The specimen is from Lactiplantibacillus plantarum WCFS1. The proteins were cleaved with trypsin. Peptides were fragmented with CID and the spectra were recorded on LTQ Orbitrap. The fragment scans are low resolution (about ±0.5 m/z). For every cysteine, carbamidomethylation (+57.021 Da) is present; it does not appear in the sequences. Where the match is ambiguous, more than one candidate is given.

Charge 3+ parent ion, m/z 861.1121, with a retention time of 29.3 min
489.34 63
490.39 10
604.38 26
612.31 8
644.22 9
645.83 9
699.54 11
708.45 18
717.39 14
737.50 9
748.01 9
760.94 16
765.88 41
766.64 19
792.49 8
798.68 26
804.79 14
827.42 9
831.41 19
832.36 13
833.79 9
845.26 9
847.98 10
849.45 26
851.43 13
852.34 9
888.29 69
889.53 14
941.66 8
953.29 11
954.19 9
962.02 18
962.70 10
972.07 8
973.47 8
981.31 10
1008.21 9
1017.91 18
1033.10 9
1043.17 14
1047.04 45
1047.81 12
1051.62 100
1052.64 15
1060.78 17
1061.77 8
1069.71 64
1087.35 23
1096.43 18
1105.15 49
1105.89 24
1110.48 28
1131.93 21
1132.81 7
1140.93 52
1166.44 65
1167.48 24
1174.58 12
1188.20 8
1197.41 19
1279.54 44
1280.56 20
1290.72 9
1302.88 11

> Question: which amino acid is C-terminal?
Residue: arginine (R).

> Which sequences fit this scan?
* STLAASQWKNSKIDYGNLDSLNR [high, 99%]

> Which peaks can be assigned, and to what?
{"489.34": "y_4", "490.39": "y_4 isotope", "604.38": "y_5", "708.45": "b_13²⁺", "717.39": "y_6", "748.01": "y_13²⁺", "760.94": "y_20³⁺", "765.88": "b_14²⁺", "792.49": "y_21-H2O³⁺", "798.68": "y_21³⁺", "804.79": "y_14²⁺", "827.42": "b_8-H2O", "831.41": "y_7", "832.36": "y_7 isotope", "845.26": "b_8", "888.29": "y_8", "962.02": "y_16²⁺", "973.47": "b_9", "1047.04": "b_19²⁺", "1051.62": "y_9", "1052.64": "y_9 isotope", "1069.71": "y_18²⁺", "1087.35": "b_10", "1105.15": "y_19²⁺", "1140.93": "y_20²⁺", "1166.44": "y_10", "1167.48": "y_10 isotope", "1174.58": "b_11", "1188.20": "y_21-H2O²⁺", "1197.41": "y_21²⁺", "1279.54": "y_11", "1280.56": "y_11 isotope"}

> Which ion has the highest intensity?
The identity of the m/z 1051.62 peak is y_9: the last 9 residues (YGNLDSLNR), charge 1+.

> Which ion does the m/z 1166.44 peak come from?
That's y_10 at m/z 1166.44, in other words the last 10 residues (DYGNLDSLNR), charge 1+.

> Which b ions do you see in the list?
b8, b9, b10, b11, b13, b14 and b19.

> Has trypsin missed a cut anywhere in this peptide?
2, on the C-terminal side of K9 and K12.